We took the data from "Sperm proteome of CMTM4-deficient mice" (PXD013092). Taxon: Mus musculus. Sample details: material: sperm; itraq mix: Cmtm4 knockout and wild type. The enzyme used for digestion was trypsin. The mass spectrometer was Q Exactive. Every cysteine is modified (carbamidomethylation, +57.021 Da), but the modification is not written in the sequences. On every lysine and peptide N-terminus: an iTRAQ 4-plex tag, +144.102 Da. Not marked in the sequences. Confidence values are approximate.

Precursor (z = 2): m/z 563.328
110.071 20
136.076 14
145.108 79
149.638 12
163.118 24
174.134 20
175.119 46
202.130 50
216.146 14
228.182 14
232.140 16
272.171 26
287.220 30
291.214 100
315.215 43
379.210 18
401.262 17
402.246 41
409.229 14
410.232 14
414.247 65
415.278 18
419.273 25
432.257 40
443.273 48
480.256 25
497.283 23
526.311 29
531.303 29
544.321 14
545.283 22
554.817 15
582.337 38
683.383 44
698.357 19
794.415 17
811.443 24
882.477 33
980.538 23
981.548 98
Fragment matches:
  136.076 Imm-Y
  145.108 cleaved tag
  174.134 a1
  202.130 b1
  287.220 a2
  291.214 y1
  315.215 b2
  401.262 y2-H2O
  402.246 y2-NH3
  415.278 a3
  419.273 y2
  443.273 b3
  526.311 b4-H2O
  544.321 b4
  554.817 prec-NH3++
  582.337 y3
  683.383 y4
  794.415 y5-NH3
  811.443 y5
Best candidate: GLQTYQK
Confidence: 99%
Mods: only the fixed ones; Calculated monoisotopic mass: 1124.6433 Da; Matched intensity: 53%; Backbone bonds with an ion: 6 of 6; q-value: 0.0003; Taxon: Mus musculus